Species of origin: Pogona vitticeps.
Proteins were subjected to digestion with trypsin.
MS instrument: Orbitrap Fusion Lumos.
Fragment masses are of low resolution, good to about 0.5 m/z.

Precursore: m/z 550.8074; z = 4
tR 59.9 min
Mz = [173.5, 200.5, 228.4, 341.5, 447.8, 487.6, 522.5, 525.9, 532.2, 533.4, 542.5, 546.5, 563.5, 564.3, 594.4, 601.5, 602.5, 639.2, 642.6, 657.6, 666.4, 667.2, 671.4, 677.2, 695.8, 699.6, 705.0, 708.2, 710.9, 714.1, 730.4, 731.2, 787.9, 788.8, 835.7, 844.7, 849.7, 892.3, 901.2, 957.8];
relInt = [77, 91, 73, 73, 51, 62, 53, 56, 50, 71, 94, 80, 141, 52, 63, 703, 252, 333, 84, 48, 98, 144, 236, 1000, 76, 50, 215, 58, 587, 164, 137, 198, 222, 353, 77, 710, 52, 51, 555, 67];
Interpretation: ATNLLLDKEPLRELFGTNR
Assignment confidence: 99%
Runners-up: none close
Chemical formula: C97H162N28O30
Theoretical neutral mass: 2199.2012 Da
Mass error: -0.3 ppm
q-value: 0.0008
From protein: Peroxiredoxin-5 (PRDX5, A0A6J0UH51)
Location: 151-169
Taxon: Pogona vitticeps
Observed mass: 2199.200 Da
Stretches of unproven order: A1-N3, E9-L14, F15-R19
Assigned peaks: y5 at 594.4, y11^2 at 666.4, y12^2 at 730.4, y13^2 at 787.9, y14^2 at 844.7, y14^3 at 563.5, y15^2 at 901.2, y16^2 at 957.8, y15^3 or y10^2 at 601.5, parent-H2O^4 at 546.5